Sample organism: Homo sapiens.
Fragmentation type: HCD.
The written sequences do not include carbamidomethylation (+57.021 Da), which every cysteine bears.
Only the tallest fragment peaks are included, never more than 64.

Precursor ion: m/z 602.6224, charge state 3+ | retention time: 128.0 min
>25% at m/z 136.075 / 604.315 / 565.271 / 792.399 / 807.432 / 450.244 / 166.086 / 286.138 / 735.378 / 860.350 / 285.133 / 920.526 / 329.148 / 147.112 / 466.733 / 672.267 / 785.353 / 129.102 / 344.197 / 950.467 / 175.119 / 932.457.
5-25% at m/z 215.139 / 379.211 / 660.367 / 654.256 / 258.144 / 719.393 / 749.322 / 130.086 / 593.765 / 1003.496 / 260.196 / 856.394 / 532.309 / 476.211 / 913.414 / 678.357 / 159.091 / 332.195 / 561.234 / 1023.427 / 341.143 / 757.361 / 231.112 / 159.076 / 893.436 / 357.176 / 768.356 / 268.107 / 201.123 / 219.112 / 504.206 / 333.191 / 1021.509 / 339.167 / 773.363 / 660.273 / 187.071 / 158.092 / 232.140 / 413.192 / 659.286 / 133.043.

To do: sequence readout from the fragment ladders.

Charge 3+ and m/z 602.6224 put the neutral mass of the precursor at 1804.845 Da.

The y-ion series, read from the C-terminus, with a start of 19.018 (water plus a proton):
y1 175.119: +156.101 = R
y2 232.140: +57.021 = G
y3 379.211: +147.071 = F
y4 450.244: +71.033 = A
y5 565.271: +115.027 = D
y6 678.357: +113.086 = L/I
y7 735.378: +57.021 = G
y8 792.399: +57.021 = G
y9 893.436: +101.037 = T
y10 950.467: +57.031 = G
y11 1021.509: +71.042 = A
MH+ - last y ion: 784.34 = a gap, left open

The b series goes from the N-terminus, and its starting value is a proton (1.007):
b2 285.133: +284.126 = a gap that may be F + H (this step gives no order)
b3 413.192: +128.059 = Q
b? 672.267: +259.075 = a gap, left open
b? 785.353: +113.086 = L/I
b? 856.394: +71.041 = A
b? 913.414: +57.020 = G

That gives <gap 284.126>Q<gap 259.075>LAGTGGLDAFGR; these steps do not settle the rest. Any L could be I.

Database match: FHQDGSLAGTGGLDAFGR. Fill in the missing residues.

284.126 = FH (calculated 284.127)
259.075 = DGS (calculated 259.080)
The peptide's calculated mass is 1804.849 Da.

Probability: 99%
Peak annotations: {"565.271": "y5+", "792.399": "y8+", "450.244": "y4+", "286.138": "internal GLD", "735.378": "y7+", "285.133": "b2+", "466.733": "y10-H2O++", "672.267": "b6+", "785.353": "b7+", "950.467": "y10+", "175.119": "y1+", "932.457": "y10-H2O+", "379.211": "y3+", "654.256": "b6-H2O+", "258.144": "internal GSL", "1003.496": "y11-H2O+", "856.394": "b8+", "913.414": "b9+", "678.357": "y6+", "757.361": "a7+", "893.436": "y9+", "357.176": "internal GLDA", "1021.509": "y11+", "158.092": "y1-NH3+", "232.140": "y2+", "413.192": "b3+"}